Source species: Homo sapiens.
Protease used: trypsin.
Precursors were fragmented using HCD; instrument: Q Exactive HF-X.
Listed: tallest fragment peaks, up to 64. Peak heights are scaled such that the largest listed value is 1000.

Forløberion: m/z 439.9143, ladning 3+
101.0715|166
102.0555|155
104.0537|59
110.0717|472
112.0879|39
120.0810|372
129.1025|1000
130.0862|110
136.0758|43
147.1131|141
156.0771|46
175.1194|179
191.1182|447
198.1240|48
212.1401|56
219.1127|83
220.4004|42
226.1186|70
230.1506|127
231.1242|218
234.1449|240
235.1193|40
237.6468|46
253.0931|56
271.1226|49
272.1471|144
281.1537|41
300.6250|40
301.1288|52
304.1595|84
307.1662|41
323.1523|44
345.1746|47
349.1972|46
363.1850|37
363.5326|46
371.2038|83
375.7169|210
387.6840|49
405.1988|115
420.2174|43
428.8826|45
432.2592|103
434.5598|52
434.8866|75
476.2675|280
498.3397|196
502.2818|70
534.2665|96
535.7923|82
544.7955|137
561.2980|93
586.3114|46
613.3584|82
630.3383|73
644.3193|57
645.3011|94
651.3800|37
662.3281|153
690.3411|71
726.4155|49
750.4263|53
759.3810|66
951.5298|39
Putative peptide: TKHPQLHIESK, confident
Modified residues: none; Chemical formula: C58H96N18O17; Calculated monoisotopic mass: 1316.7201 Da; Precursor error: +0.7 ppm; Share of listed intensity explained: 44%; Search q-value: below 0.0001; Precursor neutral mass: 1316.721 Da
Annotated peaks: 129.1025 -> y1-H2O, 110.0717 -> immonium H, 476.2675 -> y4, 234.1449 -> y2, 101.0715 -> immonium Q, 102.0555 -> immonium E, 147.1131 -> y1, 544.7955 -> y9²⁺, 230.1506 -> b2, 130.0862 -> y1-NH3, 535.7923 -> y9-H2O²⁺, 212.1401 -> b2-H2O, 726.4155 -> y6, 345.1746 -> y3-H2O, 586.3114 -> b10²⁺, 349.1972 -> b3-H2O, 363.5326 -> y9³⁺, 307.1662 -> y5²⁺, 951.5298 -> y8, 363.1850 -> y3
Likely also present: MRLTQEEKER, 3+, precursor 440.56. Ions: 175.1194 -> y1, 304.1595 -> y2, 432.2592 -> y3, 502.2818 -> b4, 561.2980 -> y4, 630.3383 -> b5, 690.3411 -> y5, 759.3810 -> b6